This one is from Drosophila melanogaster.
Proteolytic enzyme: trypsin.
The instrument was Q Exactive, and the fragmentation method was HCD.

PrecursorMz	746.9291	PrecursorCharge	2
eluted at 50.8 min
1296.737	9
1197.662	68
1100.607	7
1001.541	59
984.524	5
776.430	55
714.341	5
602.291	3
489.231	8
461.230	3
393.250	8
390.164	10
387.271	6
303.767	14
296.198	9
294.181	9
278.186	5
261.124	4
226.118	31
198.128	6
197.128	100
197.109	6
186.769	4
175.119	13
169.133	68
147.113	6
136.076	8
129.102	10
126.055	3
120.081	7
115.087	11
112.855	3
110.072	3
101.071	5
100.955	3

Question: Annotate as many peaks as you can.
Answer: y1 +R = 175.12, y3 +VI = 387.27, y6 +PYE = 776.43, y8 +PQ = 1001.54, y9 +V = 1100.61, y10 +P = 1197.66, y11 +V = 1296.74, b2 +VP = 197.13, b3 +V = 296.20, b4 +P = 393.25, y8-NH3 = 984.52, b3-H2O = 278.19, a2 = 169.13, int. PQ = 226.12, int. PY = 261.12, int. PVP = 294.18, int. PYE = 390.16, int. PYEV = 489.23, int. PQPYEV = 714.34, immonium Q = 101.07, immonium Y = 136.08

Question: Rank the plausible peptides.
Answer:
1. VPVPVPQPYEVIR (prob. 99%)

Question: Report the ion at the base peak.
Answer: The peak at m/z 197.128 belongs to b2, i.e. the first 2 residues (VP), charge 1+.

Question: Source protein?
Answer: HL02234p (Vajk3, Q9V3Z9), residues 170 to 182.